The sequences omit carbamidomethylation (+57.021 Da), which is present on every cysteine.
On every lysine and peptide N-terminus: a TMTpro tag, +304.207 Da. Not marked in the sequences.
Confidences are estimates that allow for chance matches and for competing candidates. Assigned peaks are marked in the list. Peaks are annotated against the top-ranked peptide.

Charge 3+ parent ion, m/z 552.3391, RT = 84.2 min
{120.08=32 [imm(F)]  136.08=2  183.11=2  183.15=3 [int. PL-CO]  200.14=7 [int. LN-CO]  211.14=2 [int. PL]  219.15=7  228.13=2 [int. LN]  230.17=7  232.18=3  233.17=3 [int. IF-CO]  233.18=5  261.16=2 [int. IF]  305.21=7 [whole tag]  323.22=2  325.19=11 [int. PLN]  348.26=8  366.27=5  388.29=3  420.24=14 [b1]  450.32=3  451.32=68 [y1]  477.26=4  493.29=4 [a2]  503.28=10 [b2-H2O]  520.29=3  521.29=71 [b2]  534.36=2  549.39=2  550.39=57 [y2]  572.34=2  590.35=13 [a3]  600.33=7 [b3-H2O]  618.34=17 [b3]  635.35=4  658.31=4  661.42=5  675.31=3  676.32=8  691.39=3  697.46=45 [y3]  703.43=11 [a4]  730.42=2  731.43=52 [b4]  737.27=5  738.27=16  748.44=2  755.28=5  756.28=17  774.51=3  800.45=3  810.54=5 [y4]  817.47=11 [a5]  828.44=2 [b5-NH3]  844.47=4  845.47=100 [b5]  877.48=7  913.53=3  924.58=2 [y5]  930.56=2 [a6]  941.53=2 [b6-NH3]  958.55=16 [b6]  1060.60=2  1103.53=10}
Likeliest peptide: DTPLNIFVK, probability 99%
Modified residues: only the fixed ones
Molecular formula: C65[13C]14H129N13[15N]4O20
Theoretical neutral mass: 1653.9951 Da
Intensity explained: 78%
Bonds covered: 8 of 8

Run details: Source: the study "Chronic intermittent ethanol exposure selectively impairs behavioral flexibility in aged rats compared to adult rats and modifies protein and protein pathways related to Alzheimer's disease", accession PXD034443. Material from Rattus norvegicus was analysed. Conditions of this sample: material: hippocampus; time: aged (70 weeks old at start); tmt mix: ethanol gavage and water gavage rats; fraction: 15. Protein digestion was performed with trypsin. Note that the instrument was Q Exactive HF.